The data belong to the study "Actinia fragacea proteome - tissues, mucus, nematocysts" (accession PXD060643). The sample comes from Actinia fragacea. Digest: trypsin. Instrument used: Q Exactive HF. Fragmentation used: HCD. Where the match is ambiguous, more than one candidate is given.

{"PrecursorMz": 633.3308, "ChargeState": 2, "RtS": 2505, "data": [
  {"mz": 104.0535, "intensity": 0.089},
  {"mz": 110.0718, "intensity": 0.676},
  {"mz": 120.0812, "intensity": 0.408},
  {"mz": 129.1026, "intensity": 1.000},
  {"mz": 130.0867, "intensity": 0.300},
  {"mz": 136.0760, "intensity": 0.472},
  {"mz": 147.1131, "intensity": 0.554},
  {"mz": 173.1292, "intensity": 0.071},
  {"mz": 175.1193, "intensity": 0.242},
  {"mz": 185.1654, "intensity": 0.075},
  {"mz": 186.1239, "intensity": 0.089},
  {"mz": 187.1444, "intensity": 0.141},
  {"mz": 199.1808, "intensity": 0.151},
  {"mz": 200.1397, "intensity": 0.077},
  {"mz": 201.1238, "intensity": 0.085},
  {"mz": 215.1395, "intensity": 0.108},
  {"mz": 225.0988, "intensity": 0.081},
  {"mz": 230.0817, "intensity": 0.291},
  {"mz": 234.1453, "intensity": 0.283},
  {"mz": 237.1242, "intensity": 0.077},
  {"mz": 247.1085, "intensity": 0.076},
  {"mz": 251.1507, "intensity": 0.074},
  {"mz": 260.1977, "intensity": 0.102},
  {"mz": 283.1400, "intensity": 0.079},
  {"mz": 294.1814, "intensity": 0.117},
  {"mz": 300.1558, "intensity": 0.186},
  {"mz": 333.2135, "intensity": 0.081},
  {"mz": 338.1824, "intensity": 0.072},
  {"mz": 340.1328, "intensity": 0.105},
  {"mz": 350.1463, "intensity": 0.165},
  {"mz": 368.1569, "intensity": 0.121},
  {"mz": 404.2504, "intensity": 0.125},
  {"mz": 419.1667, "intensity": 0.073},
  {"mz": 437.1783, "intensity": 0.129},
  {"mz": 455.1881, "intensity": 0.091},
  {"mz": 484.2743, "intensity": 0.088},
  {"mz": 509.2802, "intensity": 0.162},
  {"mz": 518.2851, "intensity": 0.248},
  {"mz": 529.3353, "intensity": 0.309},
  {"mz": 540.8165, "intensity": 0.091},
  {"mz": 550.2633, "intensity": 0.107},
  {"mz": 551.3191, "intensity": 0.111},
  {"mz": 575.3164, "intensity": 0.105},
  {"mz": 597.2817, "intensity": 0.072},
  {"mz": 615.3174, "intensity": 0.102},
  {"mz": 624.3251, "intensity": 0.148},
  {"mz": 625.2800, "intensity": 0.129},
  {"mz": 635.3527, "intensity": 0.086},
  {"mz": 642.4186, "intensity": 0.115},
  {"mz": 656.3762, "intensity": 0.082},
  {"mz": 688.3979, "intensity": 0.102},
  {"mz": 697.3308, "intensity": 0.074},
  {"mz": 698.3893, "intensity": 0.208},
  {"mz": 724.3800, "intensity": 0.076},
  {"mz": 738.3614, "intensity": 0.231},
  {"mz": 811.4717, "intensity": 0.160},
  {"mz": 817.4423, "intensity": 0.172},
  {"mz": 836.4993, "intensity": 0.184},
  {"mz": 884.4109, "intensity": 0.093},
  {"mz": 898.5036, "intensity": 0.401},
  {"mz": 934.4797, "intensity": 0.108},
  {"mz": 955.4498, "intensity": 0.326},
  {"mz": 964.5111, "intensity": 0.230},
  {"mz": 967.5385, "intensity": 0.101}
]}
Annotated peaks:
y1 +K 147.1131
y2 +L 260.1977
y4 +GS 404.2504
y5 +F 551.3191
y6 +F 698.3893
y7 +I 811.4717
y8 +S 898.5036
y9^2 +H 518.2851
b3 +ETH 368.1569
b4 +S 455.1881
y1-H2O 129.1026
y1-NH3 130.0867
y9-H2O^2 509.2802
b3-H2O 350.1463
b4-H2O 437.1783
b5-H2O 550.2633
b6-H2O 697.3308
p-H2O^2 624.3251
internal HSI 338.1824
imm H 110.0718
imm F 120.0812
Proposed sequence: ETHSIFFGSLK [near certain]
Elemental formula: C59H88N14O17; Calculated mass: 1264.6452 Da; Mass error: +1.5 ppm; Source protein: Dolichyl-diphosphooligosaccharide--protein glycosyltransferase 48 kDa subunit (LOC116293889, A0A6P8HLG9); Protein positions: 41-51; Order not shown by the fragments: E1-T2, G8-S9
Probable co-eluting peptide: ADLMGHLPVVSK (2+, m/z 633.85): y2 234.1453, b3 300.1558, y3 333.2135, y5 529.3353, b6 625.2800, y6 642.4186, b7 738.3614, y8 836.4993, b9 934.4797, y9 967.5385